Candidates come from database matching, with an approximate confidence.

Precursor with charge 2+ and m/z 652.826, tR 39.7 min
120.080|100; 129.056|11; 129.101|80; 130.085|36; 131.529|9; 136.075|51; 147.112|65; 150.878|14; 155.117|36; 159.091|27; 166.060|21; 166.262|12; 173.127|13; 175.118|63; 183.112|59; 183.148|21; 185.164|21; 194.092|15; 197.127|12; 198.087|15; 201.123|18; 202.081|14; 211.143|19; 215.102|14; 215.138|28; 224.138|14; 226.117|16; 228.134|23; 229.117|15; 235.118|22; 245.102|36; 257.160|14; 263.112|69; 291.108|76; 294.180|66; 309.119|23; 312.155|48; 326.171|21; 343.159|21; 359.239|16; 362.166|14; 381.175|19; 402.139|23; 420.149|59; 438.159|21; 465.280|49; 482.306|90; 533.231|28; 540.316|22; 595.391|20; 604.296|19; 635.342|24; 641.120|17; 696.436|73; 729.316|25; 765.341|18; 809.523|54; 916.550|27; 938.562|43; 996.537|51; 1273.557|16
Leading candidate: (+42.01)-EHEIVDFVFK
ID confidence: 45%
Competing matches: none in contention
Identified fragments: 120.080 -> imm(F); 129.101 -> y_1-H2O; 130.085 -> y_1-NH3; 147.112 -> y_1; 291.108 -> b_2-H2O; 294.180 -> y_2; 309.119 -> b_2; 420.149 -> b_3-H2O; 438.159 -> b_3; 533.231 -> b_4-H2O; 540.316 -> y_4; 765.341 -> b_6; 996.537 -> y_8

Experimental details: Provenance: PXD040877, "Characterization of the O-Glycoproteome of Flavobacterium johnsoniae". The sample was prepared from Flavobacterium johnsoniae UW101. Experimental condition: strain: UW101; material: soluble fraction; extract: SDS-PAGE gel bands, trypsin digest. Peptides were produced with trypsin as the protease. Instrument for these spectra: Orbitrap Fusion Lumos.